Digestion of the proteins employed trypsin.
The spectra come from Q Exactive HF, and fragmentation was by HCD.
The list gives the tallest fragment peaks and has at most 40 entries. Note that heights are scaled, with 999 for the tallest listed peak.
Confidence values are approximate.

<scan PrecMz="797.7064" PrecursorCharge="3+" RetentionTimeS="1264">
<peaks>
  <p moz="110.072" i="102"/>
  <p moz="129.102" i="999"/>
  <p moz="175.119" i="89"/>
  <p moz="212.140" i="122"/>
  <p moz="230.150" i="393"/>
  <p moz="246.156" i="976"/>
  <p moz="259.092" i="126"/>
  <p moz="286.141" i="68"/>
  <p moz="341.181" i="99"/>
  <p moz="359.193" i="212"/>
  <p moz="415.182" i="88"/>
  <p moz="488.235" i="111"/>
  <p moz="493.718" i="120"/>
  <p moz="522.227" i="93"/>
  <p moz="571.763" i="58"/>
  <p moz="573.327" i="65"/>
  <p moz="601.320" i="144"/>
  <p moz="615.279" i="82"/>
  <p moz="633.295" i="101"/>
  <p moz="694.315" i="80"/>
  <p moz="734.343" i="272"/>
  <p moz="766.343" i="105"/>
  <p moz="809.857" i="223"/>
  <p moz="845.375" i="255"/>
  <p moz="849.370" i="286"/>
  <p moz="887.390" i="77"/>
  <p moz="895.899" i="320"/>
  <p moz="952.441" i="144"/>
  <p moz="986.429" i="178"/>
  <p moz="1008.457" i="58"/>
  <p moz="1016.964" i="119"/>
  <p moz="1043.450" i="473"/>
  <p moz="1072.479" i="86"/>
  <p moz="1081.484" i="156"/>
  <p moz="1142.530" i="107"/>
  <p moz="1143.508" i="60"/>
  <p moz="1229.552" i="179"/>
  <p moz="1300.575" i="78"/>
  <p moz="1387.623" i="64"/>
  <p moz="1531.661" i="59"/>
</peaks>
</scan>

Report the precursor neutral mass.
Subtract 1.00728 from the m/z and multiply the result by 3: 2390.097 Da.

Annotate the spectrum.
imm. H	110.072
y1	175.119
b2-H2O	212.140
b2	230.150
y2	246.156
internal EE	259.092
b3-H2O	341.181
b3	359.193
b4	488.235
y9++	493.718
y10++	522.227
y11++	571.763
a5	573.327
b5	601.320
y12++	615.279
y6	633.295
y14++	694.315
y7	734.343
y16++	766.343
y17++	809.857
y18++	845.375
y8	849.370
y19-NH3++	887.390
y19++	895.899
y20++	952.441
y9	986.429
y21-NH3++	1008.457
y21++	1016.964
y10	1043.450
y22-H2O++	1072.479
y22++	1081.484
y12	1229.552
y14	1387.623
y16	1531.661

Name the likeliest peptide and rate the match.
1. TKEELTASGSSASVGHDTSANDAR 0.99

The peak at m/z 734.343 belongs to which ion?
m/z: 734.343 | Ion: y7 | Description: the last 7 residues (TSANDAR), charge 1+

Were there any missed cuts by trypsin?
The peptide has 1, after K2.

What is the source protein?
Tubulin alpha-4 chain (alphaTub67C, P06606), residues 38 to 61.

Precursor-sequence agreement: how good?
Calc. m/z 797.7055, error +1.2 ppm.